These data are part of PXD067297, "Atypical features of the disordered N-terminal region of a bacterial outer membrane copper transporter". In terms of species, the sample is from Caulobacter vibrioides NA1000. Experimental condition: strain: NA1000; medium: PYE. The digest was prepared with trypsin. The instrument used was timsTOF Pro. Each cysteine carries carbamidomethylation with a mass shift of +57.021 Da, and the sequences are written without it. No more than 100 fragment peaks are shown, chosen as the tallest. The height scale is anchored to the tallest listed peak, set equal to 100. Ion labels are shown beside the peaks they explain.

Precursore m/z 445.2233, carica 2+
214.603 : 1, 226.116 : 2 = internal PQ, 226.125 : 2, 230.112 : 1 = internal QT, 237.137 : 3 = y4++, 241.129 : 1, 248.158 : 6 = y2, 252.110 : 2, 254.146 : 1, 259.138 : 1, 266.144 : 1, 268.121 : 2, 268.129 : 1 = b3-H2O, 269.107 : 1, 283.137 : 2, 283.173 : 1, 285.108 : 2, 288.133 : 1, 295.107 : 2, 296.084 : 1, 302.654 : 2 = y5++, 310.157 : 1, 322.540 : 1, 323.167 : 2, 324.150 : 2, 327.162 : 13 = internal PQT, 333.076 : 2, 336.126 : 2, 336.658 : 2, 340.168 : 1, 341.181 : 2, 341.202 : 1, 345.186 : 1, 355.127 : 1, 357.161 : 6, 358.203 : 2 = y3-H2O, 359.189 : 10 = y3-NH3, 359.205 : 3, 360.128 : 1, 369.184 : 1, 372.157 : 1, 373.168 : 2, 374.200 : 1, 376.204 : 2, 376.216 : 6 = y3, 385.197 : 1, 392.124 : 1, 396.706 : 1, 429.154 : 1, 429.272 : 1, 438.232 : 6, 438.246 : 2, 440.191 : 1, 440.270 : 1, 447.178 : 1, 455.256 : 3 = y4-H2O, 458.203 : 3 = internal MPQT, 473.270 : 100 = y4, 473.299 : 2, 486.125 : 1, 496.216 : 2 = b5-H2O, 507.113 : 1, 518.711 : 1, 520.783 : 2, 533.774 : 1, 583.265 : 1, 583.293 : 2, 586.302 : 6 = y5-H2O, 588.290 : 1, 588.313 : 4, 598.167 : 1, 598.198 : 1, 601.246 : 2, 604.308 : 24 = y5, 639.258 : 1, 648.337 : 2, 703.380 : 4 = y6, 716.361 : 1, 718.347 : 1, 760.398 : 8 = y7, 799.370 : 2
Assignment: EGVMPQTK (prob. 99%)
PTMs: none; Elemental formula: C37H64N10O13S; Error: -6.1 ppm; Cleavages seen: 6 of 7; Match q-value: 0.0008; Protein: Large ribosomal subunit assembly factor BipA (bipA, A0A0H3C6J8); Location: 105-112; Taxon: Caulobacter vibrioides; Measured neutral mass: 888.432 Da; Cleavage: one end was not made by the enzyme